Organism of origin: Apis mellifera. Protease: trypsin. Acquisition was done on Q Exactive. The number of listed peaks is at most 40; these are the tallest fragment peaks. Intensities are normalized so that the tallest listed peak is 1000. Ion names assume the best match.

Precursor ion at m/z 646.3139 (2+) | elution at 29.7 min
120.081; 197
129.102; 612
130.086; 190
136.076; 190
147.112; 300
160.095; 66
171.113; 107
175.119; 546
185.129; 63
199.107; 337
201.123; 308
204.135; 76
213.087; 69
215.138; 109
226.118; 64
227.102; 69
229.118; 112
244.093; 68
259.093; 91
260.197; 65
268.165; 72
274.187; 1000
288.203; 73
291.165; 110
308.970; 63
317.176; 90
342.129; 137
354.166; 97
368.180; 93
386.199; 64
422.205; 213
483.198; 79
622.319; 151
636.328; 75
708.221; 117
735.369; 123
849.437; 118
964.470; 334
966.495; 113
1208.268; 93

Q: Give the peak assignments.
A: y1 +K (147.112); y2 +G (204.135); y3 +S (291.165); y4 +M (422.205); y6 +SI (622.319); y8 +VQ (849.437); y9 +D (964.470); b2 +TP (199.107); y1-H2O (129.102); y1-NH3 (130.086); a2 (171.113); PED internal (342.129)

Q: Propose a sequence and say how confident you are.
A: TPEDVQSIMSGK
Probability correct: 99%

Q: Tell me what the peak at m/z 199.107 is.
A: The peak at m/z 199.107 belongs to b2, i.e. the first 2 residues (TP), charge 1+.